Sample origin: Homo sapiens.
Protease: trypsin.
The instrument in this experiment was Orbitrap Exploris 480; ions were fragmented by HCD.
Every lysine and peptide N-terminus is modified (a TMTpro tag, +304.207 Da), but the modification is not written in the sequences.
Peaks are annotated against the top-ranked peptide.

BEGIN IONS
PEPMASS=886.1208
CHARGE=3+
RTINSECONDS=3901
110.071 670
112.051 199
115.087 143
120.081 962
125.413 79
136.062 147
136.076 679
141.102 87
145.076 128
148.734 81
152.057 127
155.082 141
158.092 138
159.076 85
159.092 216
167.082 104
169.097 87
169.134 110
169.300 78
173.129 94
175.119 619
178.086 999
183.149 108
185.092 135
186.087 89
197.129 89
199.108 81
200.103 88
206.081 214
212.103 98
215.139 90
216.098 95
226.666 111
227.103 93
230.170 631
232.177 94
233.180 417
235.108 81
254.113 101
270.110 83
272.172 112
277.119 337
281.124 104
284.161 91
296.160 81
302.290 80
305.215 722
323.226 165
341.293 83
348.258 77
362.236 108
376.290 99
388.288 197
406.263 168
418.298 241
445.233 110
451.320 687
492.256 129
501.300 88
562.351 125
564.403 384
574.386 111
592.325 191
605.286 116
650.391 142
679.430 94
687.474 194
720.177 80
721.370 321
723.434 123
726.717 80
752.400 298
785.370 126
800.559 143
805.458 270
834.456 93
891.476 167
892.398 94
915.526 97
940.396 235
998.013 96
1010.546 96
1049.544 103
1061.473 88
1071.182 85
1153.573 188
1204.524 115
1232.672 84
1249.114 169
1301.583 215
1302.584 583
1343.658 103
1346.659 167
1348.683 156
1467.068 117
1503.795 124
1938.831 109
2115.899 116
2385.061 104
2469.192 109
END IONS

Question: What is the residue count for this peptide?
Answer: A total of 17 residues.

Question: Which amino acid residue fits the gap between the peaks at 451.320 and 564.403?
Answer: They sit 113.083 apart, and that matches leucine or isoleucine (L/I) (residue mass 113.084).

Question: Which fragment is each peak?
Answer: 451.320 -> y1, 564.403 -> y2, 679.430 -> y3, 1503.795 -> y9, 752.400 -> y9²⁺, 406.263 -> b1, 592.325 -> b3, 721.370 -> b4, 834.456 -> b5, 891.476 -> b6, 1153.573 -> b8, 605.286 -> int DRFW, 120.081 -> imm(F), 136.076 -> imm(Y), 159.092 -> imm(W), 305.215 -> cleaved tag

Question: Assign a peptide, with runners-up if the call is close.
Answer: TGEELGFDYGDRFWDIK, 99%

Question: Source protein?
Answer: Histone-lysine N-methyltransferase EHMT2 (EHMT2, Q96KQ7), residues 1146 to 1162.

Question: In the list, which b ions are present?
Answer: b1, b3, b4, b5, b6 and b8.

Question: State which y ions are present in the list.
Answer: y1, y2, y3 and y9.